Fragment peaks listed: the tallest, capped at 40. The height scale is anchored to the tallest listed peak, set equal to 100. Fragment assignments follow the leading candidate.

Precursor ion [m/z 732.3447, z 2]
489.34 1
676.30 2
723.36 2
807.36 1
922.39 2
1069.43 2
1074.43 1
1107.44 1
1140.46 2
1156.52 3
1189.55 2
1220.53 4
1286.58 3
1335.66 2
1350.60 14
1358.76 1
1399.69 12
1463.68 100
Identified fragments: y7+ (807.36), y8+ (922.39), y9+ (1069.43), y10+ (1140.46), y12+ (1350.60), b11+ (1220.53), y11-CH4SO+ (1189.55), b11-CH4SO+ (1156.52), precursor+ (1463.68)
Putative peptide: LPLAM[Oxidation]DSVM[Oxidation]DDPK
Posterior probability: 99%
Modifications: oxidation on M5 and oxidation on M9
Error: +4.4 ppm
Intensity explained: 83%

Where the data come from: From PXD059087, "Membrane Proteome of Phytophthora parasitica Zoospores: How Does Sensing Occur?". Organism of origin: Phytophthora nicotianae. Experimental condition: material: zoospore flagella membrane fraction; time: zoospore stage; medium: V8 liquid medium, then 2% water agar for 7 days, zoospores released in water; extract: membrane-enriched (Mem-PER), SDS-PAGE gel band in-gel tryptic digest. Digestion protease: trypsin. Instrument for these spectra: timsTOF Pro.